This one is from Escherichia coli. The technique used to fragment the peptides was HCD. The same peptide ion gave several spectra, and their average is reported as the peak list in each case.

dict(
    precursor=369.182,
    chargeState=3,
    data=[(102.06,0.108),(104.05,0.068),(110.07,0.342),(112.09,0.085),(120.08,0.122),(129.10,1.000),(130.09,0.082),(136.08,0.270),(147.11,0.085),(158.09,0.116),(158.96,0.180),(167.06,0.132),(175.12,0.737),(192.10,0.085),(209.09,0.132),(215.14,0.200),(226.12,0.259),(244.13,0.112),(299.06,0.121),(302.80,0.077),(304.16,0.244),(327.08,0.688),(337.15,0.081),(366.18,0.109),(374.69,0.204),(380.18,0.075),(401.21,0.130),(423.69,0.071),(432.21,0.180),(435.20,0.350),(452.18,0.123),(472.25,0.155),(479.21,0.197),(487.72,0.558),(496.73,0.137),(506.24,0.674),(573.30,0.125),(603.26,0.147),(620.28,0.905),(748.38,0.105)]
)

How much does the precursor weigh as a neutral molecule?
Applying (m/z − 1.00728) × 3 yields 1104.524 Da.

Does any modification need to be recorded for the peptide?
The answer is no.

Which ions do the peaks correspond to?
102.06 [E immonium], 104.05 [M immonium], 112.09 [R-NH3 immonium], 158.09 [y1-NH3], 175.12 [y1], 215.14 [a2], 244.13 [int DK], 304.16 [y2], 366.18 [y6-NH3²⁺], 374.69 [y6²⁺], 423.69 [y7-NH3²⁺], 432.21 [y7²⁺], 435.20 [y3], 487.72 [y8-H2O²⁺], 496.73 [y8²⁺], 506.24 [y4], 603.26 [y5-NH3], 620.28 [y5], 748.38 [y6]

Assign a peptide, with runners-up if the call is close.
IEDKNAMER
Conf.: secure, 99%
Next best: none in contention